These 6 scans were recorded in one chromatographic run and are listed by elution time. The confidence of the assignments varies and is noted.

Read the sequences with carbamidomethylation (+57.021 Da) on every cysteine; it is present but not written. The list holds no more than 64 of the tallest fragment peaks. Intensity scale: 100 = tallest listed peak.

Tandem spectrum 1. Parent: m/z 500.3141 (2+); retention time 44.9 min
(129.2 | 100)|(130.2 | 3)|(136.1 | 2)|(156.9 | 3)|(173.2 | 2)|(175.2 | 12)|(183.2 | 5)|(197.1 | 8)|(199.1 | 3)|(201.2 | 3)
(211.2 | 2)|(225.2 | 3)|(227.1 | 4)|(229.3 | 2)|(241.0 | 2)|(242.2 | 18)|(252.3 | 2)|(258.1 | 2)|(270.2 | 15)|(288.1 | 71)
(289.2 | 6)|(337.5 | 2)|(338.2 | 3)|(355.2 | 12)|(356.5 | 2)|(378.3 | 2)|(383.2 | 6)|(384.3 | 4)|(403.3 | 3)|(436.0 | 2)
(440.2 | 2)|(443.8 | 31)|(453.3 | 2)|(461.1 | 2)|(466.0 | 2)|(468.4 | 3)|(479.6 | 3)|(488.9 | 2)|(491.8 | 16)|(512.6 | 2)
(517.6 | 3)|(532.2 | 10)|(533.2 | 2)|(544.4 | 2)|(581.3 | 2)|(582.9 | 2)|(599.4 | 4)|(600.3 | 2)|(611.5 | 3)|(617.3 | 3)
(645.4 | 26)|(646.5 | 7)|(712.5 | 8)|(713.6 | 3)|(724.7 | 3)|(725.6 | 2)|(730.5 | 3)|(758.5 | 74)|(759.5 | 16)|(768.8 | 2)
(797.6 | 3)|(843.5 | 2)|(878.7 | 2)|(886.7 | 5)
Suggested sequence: IKLLEDIR
Confidence: firm, 99%
Bond coverage: 7 of 7
Order taken from the database: none
Peak labels:
- 758.5: y6
- 288.1: y2
- 443.8: y7²⁺
- 645.4: y5
- 242.2: b2
- 759.5: y6 iso1
- 270.2: y2-H2O
- 175.2: y1
- 355.2: b3
- 532.2: y4
- 712.5: b6
- 646.5: y5 iso1
- 886.7: y7
- 338.2: b3-NH3
- 225.2: b2-NH3
- 713.6: b6 iso1
- 403.3: y3
- 468.4: b4
- 533.2: y4 iso1

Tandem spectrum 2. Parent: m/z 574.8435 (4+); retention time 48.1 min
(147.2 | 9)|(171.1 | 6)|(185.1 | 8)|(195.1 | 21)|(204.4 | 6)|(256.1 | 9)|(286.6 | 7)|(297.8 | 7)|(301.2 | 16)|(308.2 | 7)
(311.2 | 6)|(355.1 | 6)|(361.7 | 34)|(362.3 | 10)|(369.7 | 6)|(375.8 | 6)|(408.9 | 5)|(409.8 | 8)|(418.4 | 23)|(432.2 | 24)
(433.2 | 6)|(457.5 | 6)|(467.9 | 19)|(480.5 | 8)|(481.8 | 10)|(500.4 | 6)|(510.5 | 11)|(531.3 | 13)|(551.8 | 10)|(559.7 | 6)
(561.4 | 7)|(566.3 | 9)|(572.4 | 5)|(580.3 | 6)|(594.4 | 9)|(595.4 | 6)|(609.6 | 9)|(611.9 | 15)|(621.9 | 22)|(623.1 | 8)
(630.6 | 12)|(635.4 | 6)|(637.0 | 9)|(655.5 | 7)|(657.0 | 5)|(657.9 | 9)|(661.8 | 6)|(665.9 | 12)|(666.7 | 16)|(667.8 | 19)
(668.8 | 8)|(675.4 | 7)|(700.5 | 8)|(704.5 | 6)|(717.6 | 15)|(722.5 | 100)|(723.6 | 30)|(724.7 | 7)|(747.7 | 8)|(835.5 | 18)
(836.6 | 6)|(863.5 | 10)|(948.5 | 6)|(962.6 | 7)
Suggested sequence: GHIAKQDIVITTALIPGRPAPK
Confidence: firm, 99%
Bond coverage: 9 of 21
Order taken from the database: G1-H2, A4-Q6, I10-L14, P16-P21
Peak labels:
- 722.5: y7
- 361.7: y7²⁺
- 723.6: y7 iso1
- 432.2: b8²⁺
- 418.4: y8²⁺
- 195.1: b2
- 667.8: y13²⁺
- 835.5: y8 or a8
- 717.6: y14²⁺
- 665.9: b13-H2O²⁺
- 630.6: b12-H2O²⁺
- 510.5: y10²⁺ or y15-H2O³⁺
- 481.8: b9²⁺
- 863.5: b8
- 147.2: y1
- 962.6: b9
- 308.2: b3
- 704.5: y7-H2O
- 635.4: b6
- 375.8: b7²⁺

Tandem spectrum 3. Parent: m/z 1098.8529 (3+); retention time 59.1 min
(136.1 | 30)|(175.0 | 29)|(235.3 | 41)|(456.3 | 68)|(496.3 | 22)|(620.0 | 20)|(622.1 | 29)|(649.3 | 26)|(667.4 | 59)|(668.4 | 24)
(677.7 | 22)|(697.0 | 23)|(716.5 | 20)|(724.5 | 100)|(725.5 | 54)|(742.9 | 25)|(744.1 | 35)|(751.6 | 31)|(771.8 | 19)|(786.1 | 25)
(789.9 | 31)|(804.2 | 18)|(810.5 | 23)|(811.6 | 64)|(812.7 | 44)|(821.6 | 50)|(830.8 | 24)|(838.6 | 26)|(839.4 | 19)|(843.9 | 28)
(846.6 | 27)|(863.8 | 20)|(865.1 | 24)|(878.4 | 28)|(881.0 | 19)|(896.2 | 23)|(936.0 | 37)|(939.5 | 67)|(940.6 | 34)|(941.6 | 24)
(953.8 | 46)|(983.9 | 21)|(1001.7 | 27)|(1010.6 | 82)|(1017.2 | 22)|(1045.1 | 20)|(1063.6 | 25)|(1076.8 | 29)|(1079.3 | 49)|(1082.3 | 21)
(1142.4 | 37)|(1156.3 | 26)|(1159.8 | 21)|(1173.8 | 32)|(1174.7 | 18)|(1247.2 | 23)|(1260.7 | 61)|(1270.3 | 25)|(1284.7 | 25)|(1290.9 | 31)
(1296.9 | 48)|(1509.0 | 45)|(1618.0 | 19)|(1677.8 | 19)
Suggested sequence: VYGQQQVMAHQM(+15.99)SISMAQSYAQSGPNPALR
Confidence: tentative, 60%
Runners-up: VYGQQQVM(+15.99)AHQMSISMAQSYAQSGPNPALR, speculative, 20%; VYGQQQVMAHQMSISM(+15.99)AQSYAQSGPNPALR, speculative, 10%
Same sequence; the site is what is uncertain.
Protein: DUF305 domain-containing protein (BK022_10350, A0A1S1P4X6)
Organism: Methylorubrum extorquens
Peak labels, assuming the first:
- 724.5: y7
- 1010.6: y10
- 456.3: y4
- 939.5: y9
- 811.6: y8
- 1260.7: y12
- 667.4: y6
- 725.5: y7 iso1
- 953.8: b17²⁺
- 235.3: a2
- 1142.4: b10
- 940.6: y9 iso1
- 1173.8: y11
- 136.1: imm Y
- 175.0: y1
- 843.9: b15-H2O²⁺
- 649.3: y6-H2O
- 668.4: y6 iso1
- 896.2: y17²⁺
- 1677.8: y16
- 1174.7: y11 iso1

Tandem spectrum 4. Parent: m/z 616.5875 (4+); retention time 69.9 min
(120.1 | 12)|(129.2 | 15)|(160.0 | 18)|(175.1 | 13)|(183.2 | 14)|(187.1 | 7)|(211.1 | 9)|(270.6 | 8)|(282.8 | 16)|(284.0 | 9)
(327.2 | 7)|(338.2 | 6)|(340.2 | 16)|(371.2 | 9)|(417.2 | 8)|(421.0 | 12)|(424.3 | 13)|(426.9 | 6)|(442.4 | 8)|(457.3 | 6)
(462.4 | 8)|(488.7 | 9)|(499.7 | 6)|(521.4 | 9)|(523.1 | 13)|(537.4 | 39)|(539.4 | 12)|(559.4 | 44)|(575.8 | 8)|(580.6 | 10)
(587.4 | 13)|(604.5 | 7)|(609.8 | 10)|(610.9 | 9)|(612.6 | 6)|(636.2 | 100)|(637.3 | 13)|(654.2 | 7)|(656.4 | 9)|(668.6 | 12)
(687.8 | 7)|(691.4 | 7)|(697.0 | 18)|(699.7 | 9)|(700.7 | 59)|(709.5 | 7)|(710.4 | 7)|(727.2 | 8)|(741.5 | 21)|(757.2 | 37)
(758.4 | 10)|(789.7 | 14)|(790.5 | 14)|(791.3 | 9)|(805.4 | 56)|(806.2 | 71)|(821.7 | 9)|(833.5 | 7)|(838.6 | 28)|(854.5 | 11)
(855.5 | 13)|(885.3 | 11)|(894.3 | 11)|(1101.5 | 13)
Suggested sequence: LKEAGIELPIEPEMVRPSAIDR
Confidence: firm, 99%
Bond coverage: 9 of 21
Order taken from the database: L1-A4, G5-L8, M14-A19, I20-D21
Peak labels:
- 636.2: y11²⁺
- 700.7: y12²⁺
- 805.4: y14²⁺
- 537.4: y14³⁺
- 757.2: y13²⁺
- 741.5: b7 or y20³⁺
- 424.3: b4-H2O or y11³⁺
- 175.1: y1
- 587.4: y10²⁺
- 523.1: y9²⁺
- 854.5: b8
- 371.2: b3 or b7²⁺
- 442.4: b4
- 687.8: b19³⁺
- 710.4: b13²⁺
- 691.4: y12-H2O²⁺

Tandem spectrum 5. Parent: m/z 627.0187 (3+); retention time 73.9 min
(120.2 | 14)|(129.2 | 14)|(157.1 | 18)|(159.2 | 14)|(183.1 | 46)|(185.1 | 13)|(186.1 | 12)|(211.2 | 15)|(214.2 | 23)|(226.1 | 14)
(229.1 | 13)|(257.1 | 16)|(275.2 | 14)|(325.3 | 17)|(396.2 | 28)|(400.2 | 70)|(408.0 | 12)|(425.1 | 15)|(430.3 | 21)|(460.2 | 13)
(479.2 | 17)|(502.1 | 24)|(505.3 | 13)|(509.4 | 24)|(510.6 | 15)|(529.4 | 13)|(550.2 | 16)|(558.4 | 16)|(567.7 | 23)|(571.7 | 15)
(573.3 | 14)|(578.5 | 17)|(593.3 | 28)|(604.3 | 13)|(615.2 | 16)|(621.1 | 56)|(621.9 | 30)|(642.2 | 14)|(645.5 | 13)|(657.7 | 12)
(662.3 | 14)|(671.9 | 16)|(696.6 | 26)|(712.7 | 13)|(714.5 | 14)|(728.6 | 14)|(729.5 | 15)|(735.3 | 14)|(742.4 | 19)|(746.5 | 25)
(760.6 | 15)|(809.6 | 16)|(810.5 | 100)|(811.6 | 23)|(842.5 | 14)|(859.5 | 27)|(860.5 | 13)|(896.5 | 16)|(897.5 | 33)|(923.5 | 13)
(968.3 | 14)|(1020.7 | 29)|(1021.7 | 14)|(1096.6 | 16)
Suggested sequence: VGANYLQLPINAPQPGVK
Confidence: good, 90%
Bond coverage: 8 of 17
Protein: Catalase (katA, A0A1S1NVM4)
Organism: Methylorubrum extorquens
Order taken from the database: V1-G2, A3-Y5, L6-Q7, A12-Q14, P15-K18
Peak labels:
- 810.5: y8
- 400.2: y4
- 621.1: precursor-H2O³⁺
- 1020.7: y10
- 859.5: b8
- 696.6: y7
- 746.5: b7
- 811.6: y8 iso1
- 157.1: b2
- 1021.7: y10 iso1
- 129.2: a2 or y1-H2O
- 842.5: b8-NH3
- 505.3: b5
- 860.5: b8 iso1
- 923.5: y9

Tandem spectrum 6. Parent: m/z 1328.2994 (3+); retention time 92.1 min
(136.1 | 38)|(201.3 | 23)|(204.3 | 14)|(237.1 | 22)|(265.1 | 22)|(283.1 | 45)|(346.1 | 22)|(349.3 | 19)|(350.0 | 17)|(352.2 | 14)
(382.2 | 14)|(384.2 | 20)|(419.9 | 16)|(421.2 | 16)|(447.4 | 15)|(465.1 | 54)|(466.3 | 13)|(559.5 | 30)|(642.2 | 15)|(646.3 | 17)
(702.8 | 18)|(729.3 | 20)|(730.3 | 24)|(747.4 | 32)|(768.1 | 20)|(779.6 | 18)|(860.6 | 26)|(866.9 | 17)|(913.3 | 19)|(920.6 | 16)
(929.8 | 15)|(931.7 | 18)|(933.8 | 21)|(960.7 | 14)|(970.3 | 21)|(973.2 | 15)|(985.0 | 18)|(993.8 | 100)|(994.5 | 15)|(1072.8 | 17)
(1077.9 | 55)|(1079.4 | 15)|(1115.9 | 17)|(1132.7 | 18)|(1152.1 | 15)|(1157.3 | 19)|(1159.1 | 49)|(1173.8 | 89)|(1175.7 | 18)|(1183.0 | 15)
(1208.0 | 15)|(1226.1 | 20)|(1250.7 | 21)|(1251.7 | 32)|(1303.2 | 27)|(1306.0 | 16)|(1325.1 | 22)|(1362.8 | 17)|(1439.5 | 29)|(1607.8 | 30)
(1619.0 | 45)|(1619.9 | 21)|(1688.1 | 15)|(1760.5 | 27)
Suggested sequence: VTYTPGQPYVGATLSMYPAPGSHGGMGNFIAWDNLQGK
Confidence: good, 90%
Bond coverage: 13 of 37
Order taken from the database: V1-T2, Y3-T4, P5-Q7, P8-V10, G11-M16, P18-A19, P20-H23, G24-M26, G27-I30, W32-D33, N34-Q36, G37-K38
Peak labels:
- 993.8: y19²⁺
- 1173.8: y34³⁺
- 1077.9: y21²⁺
- 465.1: b4
- 1159.1: y22²⁺
- 1619.0: y31²⁺
- 136.1: imm Y
- 747.4: b7
- 559.5: y5
- 1607.8: y15
- 1439.5: y28²⁺
- 860.6: y7
- 201.3: b2
- 346.1: b3-H2O
- 729.3: b7-H2O
- 931.7: y8
- 1362.8: y12
- 447.4: b4-H2O
- 204.3: y2
- 466.3: b4 iso1

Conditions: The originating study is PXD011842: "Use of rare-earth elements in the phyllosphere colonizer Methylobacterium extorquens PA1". Sample organism: Methylorubrum extorquens PA1. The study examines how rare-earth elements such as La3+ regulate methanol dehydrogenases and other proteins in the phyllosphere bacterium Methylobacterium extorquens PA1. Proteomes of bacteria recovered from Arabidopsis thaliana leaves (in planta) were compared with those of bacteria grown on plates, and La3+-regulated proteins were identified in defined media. Experimental condition: strain: PA1; material: bacterial cells; setting: in planta (Arabidopsis thaliana phyllosphere). Proteins were subjected to digestion with trypsin. MS instrument: Orbitrap Fusion | fragmentation: HCD. Fragment masses are of low resolution, good to about 0.5 m/z.